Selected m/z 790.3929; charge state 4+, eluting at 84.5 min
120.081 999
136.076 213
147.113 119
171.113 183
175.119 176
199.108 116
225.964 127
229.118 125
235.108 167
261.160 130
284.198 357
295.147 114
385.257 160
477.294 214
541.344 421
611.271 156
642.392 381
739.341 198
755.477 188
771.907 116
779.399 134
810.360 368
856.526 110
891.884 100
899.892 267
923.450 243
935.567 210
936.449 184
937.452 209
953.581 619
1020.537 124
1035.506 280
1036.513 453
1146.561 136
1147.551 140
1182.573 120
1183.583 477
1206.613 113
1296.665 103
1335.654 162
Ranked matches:
* ADNTIFAHYIFM[Oxidation]DNEFFLPTLTGVPLR - 90%
Elemental formula: C148H216N34O41S; Monoisotopic mass: 3157.5583 Da; Backbone bonds with an ion: 9 of 26; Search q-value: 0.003; Residues whose order the peaks leave open: A1-I10, F11-E15, F16-L18, G23-V24, P25-L26
Fragment assignments: 120.081 (immonium F), 953.581 (y(9)), 541.344 (y(5)), 642.392 (y(6)), 899.892 (b(15)++), 477.294 (y(9)++), 136.076 (immonium Y), 935.567 (y(9)-H2O), 755.477 (y(7)), 171.113 (int. PT-CO), 175.119 (y(1)), 385.257 (y(3)), 1146.561 (b(10)), 261.160 (int. IF), 199.108 (int. PT), 856.526 (y(8))
Probable co-eluting peptide: FFLEEIQLGEELLAQGDYEK [z=3] - 147.113 (y(1)), 295.147 (b(2)), 611.271 (y(5)), 779.399 (b(6)), 810.360 (y(7)), 923.450 (y(8)), 1020.537 (b(8)), 1206.613 (b(10)), 1335.654 (b(11))

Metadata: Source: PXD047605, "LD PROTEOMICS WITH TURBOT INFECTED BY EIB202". Sampled organism(s): Scophthalmus maximus. Sample details: material: liver lipid droplets; time: 48 hours post-injection; treatment: PBS injection (control). Cleaved with trypsin. The fragmentation method was HCD, and the measurements were made on Q Exactive HF.